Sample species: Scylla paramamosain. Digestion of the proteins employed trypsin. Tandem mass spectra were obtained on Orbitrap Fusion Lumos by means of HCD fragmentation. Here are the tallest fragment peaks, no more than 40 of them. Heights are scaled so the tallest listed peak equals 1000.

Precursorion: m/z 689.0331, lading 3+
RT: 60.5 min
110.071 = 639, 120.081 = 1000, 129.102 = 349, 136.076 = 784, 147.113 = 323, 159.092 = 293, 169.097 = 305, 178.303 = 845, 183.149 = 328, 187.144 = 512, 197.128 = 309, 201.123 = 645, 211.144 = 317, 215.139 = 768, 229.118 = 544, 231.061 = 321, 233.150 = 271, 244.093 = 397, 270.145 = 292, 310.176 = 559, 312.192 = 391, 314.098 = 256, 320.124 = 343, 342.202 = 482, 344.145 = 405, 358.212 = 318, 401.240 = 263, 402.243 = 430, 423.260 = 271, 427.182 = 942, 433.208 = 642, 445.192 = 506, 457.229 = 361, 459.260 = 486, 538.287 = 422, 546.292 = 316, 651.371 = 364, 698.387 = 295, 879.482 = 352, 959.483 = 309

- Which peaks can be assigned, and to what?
  y1 +K	147.113
y2 +Y	310.176
y3 +L	423.260
y4 +D	538.287
y5 +I	651.371
y7 +DI	879.482
b3 +TPI	312.192
b4 +F	459.260
b10	959.483
y1-H2O	129.102
b7-H2O	698.387
int. AGD	244.093
int. DII	342.202
int. PIF	358.212
int. DIID	457.229
immonium F	120.081
immonium Y	136.076

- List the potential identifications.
  1. TPIFLGSAGDVQDIIDLYK 99%

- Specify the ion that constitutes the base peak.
  m/z 120.081 is labelled immonium F, which refers to the immonium ion of phenylalanine.

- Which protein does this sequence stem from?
  Fructose-1,6-bisphosphatase isozyme 2 (FBP, A0A5B9RF27), residues 313 to 331 (other genes whose proteins hold it: 1).